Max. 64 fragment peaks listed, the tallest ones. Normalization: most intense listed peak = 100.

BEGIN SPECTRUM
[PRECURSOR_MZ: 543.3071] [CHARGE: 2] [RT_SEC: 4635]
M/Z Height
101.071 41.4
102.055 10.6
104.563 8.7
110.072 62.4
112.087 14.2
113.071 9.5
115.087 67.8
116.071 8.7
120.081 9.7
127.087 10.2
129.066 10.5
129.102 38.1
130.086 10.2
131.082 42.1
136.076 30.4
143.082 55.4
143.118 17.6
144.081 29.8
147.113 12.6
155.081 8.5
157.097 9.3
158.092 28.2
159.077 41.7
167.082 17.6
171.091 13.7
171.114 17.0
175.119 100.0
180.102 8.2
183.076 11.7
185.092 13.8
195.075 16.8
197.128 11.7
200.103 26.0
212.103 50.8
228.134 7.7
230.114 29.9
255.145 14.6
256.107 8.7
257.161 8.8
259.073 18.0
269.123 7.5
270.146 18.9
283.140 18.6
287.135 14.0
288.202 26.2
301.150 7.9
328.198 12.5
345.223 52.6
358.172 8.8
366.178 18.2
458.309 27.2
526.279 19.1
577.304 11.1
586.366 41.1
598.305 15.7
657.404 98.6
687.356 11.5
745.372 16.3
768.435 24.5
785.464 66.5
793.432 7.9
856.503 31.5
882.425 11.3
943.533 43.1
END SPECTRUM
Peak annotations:
101.071 → Q immonium
112.087 → R-NH3 immonium
115.087 → a2
131.082 → internal-AS-CO
143.082 → b2
143.118 → internal-LG-CO
158.092 → y1-NH3
159.077 → internal-AS
171.114 → internal-LG
175.119 → y1
200.103 → internal-AQ
212.103 → b3-H2O
230.114 → b3
269.123 → internal-SAQ-H2O
283.140 → b4-H2O
287.135 → internal-SAQ
288.202 → y2
301.150 → b4
328.198 → y3-NH3
345.223 → y3
358.172 → internal-ASAQ
458.309 → y4
586.366 → y5
657.404 → y6
768.435 → y7-NH3
785.464 → y7
856.503 → y8
943.533 → y9
Suggested sequence: AASAQAQLGLR
Assignment confidence: confident, 99%
Modified residues: none
Elemental formula: C45H80N16O15
Precursor mass error: +0.7 ppm
Explained intensity: 65%
Backbone bonds with an ion: 9 of 10
Protein match: Probable cytosol aminopeptidase (pepA, Q7WD42)
Protein's organism: Bordetella bronchiseptica
Observed mass: 1084.600 Da

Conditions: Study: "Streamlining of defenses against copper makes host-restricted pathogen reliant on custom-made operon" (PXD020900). The sample analysed here came from Bordetella bronchiseptica. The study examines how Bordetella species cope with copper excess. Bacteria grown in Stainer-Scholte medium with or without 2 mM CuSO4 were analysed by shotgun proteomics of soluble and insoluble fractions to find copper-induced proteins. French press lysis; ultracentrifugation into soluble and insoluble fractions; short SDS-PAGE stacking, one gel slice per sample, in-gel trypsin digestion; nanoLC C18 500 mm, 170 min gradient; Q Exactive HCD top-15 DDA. Protease for the digest: trypsin. The instrument used was Q Exactive.